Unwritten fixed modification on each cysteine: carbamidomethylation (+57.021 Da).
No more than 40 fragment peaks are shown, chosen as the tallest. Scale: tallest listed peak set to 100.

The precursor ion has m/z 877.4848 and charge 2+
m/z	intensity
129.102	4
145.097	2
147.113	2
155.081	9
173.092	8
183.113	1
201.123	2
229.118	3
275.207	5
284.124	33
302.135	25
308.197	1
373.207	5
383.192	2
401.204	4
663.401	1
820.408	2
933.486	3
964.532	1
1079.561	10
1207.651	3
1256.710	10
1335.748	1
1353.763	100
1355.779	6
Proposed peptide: ATEVPPLLLETAEDKK [firm]
PTMs: none; Calculated mass: 1752.9509 Da; Mass error: +2.3 ppm; Share of listed intensity explained: 91%; Cleavages seen: 8 of 15; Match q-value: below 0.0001; Species: Nitrososphaera viennensis; Measured neutral mass: 1752.955 Da; Order not shown by the fragments: A1-T2, P6-L8, E10-D14
Annotated peaks: 147.113 y1, 275.207 y2, 820.408 y7, 933.486 y8, 1256.710 y11, 1353.763 y12, 173.092 b2, 302.135 b3, 401.204 b4, 129.102 y1-H2O, 373.207 y3-NH3, 1335.748 y12-H2O, 155.081 b2-H2O, 284.124 b3-H2O, 383.192 b4-H2O, 145.097 a2, 201.123 int(EV-CO), 229.118 int(EV), 308.197 int(PPL)

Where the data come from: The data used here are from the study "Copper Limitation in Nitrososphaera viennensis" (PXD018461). The specimen is from Nitrososphaera viennensis EN76. Sample conditions: strain: EN76; material: cells; treatment: copper limitation (TETA chelator); time: 13 days; extract: TRIzol protein extract. The proteins had been digested by trypsin. Spectra from Q Exactive Plus. Fragments with a clear isotope pattern were recalculated as singly charged ions.